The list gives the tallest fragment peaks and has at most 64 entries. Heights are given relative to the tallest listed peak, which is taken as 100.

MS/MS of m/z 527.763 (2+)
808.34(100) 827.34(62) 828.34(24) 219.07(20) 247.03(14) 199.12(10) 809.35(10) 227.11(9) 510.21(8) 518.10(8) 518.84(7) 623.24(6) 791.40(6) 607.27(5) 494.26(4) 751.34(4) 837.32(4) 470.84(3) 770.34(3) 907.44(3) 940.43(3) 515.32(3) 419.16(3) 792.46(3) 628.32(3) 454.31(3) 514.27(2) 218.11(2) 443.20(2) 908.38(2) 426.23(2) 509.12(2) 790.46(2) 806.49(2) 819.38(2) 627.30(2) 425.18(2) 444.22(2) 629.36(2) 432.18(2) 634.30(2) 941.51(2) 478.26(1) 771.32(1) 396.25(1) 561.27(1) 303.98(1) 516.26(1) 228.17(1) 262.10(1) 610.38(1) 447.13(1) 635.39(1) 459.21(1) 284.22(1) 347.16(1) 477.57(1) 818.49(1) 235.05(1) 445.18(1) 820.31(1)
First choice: FVGQEFEAK
Estimated confidence: 0.99
Chemical formula: C49H71N11O15
Bond coverage: 7 of 8
Residues whose order the peaks leave open: F6-E7
What each peak is: y2 +AK at 218.11, y4 +FE at 494.26, y5 +E at 623.24, y6 +Q at 751.34, y7 +G at 808.34, y8 +V at 907.44, y8 2+ at 454.31, b2 +FV at 247.03, b7 at 837.32, b8 +A at 908.38, y7-NH3 at 791.40, a2 at 219.07, parent-H2O 2+ at 518.84, y7-NH3 isotope at 792.46, y7 isotope at 809.35

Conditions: The proteins had been digested by trypsin. Setup: LTQ Orbitrap Velos, CID. The fragment scans are low resolution (about ±0.5 m/z).